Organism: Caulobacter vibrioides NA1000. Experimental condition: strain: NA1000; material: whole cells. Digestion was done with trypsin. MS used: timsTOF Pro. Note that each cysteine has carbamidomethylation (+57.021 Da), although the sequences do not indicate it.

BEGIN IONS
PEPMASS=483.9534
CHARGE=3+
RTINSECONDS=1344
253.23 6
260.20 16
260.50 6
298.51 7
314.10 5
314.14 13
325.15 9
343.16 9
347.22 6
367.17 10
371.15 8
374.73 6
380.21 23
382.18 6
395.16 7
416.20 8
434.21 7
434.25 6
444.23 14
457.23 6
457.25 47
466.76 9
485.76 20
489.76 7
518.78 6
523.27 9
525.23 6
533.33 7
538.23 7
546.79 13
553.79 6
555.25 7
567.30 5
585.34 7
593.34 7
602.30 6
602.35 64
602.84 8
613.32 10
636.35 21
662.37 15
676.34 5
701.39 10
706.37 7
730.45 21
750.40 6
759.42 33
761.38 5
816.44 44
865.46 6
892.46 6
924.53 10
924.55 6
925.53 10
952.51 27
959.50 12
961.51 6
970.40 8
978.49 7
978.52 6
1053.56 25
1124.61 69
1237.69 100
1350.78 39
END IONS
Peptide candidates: {"VLLAEGHKPSASLK": 0.99}
Modified residues: none; Calculated mass: 1448.8351 Da; Error: +2.2 ppm; Explained intensity: 39%; Bond coverage: 9 of 13; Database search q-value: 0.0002; Species: Caulobacter vibrioides; Precursor neutral mass: 1448.838 Da
Peaks accounted for: 260.20 -> y2; 434.25 -> y8(2+); 518.78 -> y10-NH3(2+); 602.35 -> y6; 730.45 -> y7; 924.53 -> y9; 925.53 -> y9 13C; 1053.56 -> y10; 1124.61 -> y11; 1237.69 -> y12; 1350.78 -> y13